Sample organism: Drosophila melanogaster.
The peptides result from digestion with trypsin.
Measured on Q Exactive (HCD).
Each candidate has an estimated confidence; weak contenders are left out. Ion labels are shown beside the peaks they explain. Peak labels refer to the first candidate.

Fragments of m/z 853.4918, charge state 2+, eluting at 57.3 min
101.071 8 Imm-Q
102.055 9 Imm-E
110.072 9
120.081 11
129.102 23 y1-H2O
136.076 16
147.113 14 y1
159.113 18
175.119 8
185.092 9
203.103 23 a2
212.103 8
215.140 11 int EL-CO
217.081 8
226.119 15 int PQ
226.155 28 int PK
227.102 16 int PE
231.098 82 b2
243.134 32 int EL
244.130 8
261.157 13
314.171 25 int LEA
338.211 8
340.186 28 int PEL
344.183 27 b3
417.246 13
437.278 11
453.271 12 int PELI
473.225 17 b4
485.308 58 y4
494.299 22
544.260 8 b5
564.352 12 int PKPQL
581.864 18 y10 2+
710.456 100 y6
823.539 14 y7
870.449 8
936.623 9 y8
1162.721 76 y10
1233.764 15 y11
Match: TELEAPELIPKPQLK
Confidence: firm
Chemical formula: C78H132N18O24 | Monoisotopic mass: 1704.9662 Da | Precursor mass error: +1.7 ppm | Bond coverage: 9 of 14 | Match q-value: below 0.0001 | Species: Drosophila melanogaster | Stretches of unproven order: T1-E2, P6-E7, P10-K11, P12-L14